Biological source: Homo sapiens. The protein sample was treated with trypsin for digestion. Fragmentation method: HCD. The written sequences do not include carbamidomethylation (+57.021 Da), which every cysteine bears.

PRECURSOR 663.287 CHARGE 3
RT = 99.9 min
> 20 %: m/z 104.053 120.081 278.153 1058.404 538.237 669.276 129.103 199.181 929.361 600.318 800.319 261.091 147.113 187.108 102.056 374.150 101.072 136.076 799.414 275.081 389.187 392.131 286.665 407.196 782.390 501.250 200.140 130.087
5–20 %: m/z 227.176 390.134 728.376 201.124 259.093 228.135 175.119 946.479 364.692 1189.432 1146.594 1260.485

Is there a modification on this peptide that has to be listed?
None.

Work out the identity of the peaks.
147.11 [y1] | 278.15 [y2] | 407.20 [y3] | 538.24 [y4] | 669.28 [y5] | 800.32 [y6] | 929.36 [y7] | 1058.40 [y8] | 1260.49 [y10] | 227.18 [b2] | 501.25 [b4] | 600.32 [b5] | 728.38 [b6] | 799.41 [b7] | 129.10 [y1-H2O] | 130.09 [y1-NH3] | 389.19 [y3-H2O] | 782.39 [b7-NH3] | 199.18 [a2] | 200.14 [VQ-CO internal] | 228.14 [VQ internal] | 259.09 [EE internal] | 261.09 [ME internal] | 275.08 [CN internal] | 374.15 [CNV internal] | 390.13 [MEE internal] | 392.13 [EMM internal] | 101.07 [imm(Q)] | 102.06 [imm(E)] | 104.05 [imm(M)]

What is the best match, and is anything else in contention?
LICNVQAMEEMMMEMK, 0.99

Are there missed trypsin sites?
Missed cleavages: none.

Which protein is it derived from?
Poly [ADP-ribose] polymerase 2 (PARP2, Q9UGN5), residues 244 to 259.